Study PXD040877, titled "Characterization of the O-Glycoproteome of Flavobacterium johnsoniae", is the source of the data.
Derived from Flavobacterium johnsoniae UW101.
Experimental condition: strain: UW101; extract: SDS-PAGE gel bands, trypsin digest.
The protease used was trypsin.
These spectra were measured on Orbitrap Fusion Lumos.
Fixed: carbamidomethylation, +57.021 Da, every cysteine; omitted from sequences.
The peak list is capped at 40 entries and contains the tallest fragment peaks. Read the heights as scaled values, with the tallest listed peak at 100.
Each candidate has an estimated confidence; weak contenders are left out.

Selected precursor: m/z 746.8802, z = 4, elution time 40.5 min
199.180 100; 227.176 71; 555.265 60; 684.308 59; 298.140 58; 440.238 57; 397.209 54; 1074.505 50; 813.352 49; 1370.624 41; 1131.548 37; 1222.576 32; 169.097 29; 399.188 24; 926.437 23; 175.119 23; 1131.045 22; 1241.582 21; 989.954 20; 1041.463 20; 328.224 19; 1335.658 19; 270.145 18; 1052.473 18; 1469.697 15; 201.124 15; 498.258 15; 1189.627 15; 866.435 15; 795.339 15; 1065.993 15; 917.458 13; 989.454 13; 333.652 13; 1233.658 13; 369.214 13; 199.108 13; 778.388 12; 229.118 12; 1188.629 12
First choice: LITPAEVIGINGAEHVESLDIEEN(deam)GAHR
Chance of being right: 0.99
Alternatives: none in contention
PTMs: deamidation on N24
Mass error: +1.0 ppm
Explained intensity: 84%
Protein: Ferredoxin--NADP reductase (Fjoh_1507, A5FJT9)
Species: Flavobacterium johnsoniae
Order taken from the database: P4-V7, G9-I10, N11-H15, S18-L19, G25-H27
Peak labels:
175.119 y1 +R
440.238 y4 +GAH
555.265 y5 +N(deam)
684.308 y6 +E
813.352 y7 +E
926.437 y8 +I
1041.463 y9 +D
1241.582 y11 +SL
1370.624 y12 +E
1469.697 y13 +V
989.454 y18++
1074.505 y20++ +GI
1131.045 y21++ +I
227.176 b2 +LI
328.224 b3 +T
333.652 y6-H2O++
795.339 y7-H2O
1065.993 y20-NH3++
199.180 a2
169.097 internal-PA
199.108 internal-TP
201.124 internal-SL
229.118 internal-EV
270.145 internal-TPA
298.140 internal-PAE
397.209 internal-PAEV
399.188 internal-TPAE
989.954 y18++ isotope
1131.548 y21++ isotope